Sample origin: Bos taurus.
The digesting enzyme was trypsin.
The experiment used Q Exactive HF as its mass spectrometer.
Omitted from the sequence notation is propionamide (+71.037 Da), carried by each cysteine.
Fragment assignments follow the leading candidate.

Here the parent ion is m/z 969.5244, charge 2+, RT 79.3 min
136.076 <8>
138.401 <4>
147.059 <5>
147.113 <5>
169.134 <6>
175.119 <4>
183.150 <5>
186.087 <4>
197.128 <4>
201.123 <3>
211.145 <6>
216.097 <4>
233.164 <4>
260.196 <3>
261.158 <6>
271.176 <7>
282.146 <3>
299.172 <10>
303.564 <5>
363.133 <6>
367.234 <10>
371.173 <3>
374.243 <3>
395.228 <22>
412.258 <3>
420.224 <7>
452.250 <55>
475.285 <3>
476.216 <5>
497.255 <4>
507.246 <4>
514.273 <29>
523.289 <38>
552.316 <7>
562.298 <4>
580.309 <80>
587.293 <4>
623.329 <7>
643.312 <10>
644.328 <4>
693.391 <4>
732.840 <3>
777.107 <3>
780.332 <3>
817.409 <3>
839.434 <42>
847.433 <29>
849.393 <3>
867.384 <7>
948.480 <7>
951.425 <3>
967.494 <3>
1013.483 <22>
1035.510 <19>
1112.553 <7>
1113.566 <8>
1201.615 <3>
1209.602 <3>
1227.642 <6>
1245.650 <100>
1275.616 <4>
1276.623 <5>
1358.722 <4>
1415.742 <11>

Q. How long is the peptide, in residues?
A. Peptide length = 19 residues.

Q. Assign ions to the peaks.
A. 147.113: y1 +K, 261.158: y2 +N, 374.243: y3 +I, 475.285: y4 +T, 847.433: y7 +PCT, 948.480: y8 +T, 1035.510: y9 +S, 1245.650: y11 +PI, 623.329: y11++, 1358.722: y12 +L, 1415.742: y13 +G, 282.146: b3 +[Gln->pyro-Glu]-QAV, 395.228: b4 +L, 452.250: b5 +G, 523.289: b6 +A, 580.309: b7 +G, 693.391: b8 +L, 1227.642: y11-H2O, 562.298: b7-H2O, 367.234: a4, 552.316: a7, 183.150: LP-CO internal, 186.087: GAG internal, 201.123: IS internal, 211.145: LP internal, 299.172: LGAG internal

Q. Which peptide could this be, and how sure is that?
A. [Gln->pyro-Glu]-QAVLGAGLPISTPCTTINK
Estimated probability: 99%

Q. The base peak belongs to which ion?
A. Peak m/z 1245.650 -> y11: the last 11 residues (PISTPCTTINK), charge 1+.